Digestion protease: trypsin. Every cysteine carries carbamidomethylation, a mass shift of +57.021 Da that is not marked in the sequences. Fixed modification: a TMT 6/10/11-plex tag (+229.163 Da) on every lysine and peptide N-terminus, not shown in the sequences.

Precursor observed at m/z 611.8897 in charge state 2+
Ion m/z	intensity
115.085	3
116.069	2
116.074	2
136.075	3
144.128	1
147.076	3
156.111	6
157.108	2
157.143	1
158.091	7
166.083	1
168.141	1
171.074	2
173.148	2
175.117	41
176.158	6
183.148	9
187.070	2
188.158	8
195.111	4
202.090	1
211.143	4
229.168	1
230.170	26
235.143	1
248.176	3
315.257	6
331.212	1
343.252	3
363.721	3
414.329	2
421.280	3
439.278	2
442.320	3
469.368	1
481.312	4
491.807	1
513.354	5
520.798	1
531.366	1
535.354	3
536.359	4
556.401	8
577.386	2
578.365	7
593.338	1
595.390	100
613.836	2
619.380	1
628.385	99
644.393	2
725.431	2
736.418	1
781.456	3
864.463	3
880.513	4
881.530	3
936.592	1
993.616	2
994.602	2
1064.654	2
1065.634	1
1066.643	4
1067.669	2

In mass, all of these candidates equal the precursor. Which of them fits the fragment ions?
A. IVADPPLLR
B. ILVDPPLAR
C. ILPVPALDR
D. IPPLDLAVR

(A)
The b and y ion matches total 9 for A, 3 for B, 3 for C and 3 for D.

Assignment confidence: 99%
Annotation: 157.108 [y1-H2O], 158.091 [y1-NH3], 175.117 [y1], 183.148 [internal PL-CO], 187.070 [internal AD], 195.111 [internal PP], 211.143 [internal PL], 230.170 [tag ion], 315.257 [a1], 343.252 [b1], 414.329 [a2], 421.280 [internal PPLL], 442.320 [b2], 481.312 [y4-NH3], 513.354 [b3], 578.365 [y5-NH3], 595.390 [y5], 628.385 [b4], 725.431 [b5], 781.456 [y7], 880.513 [y8]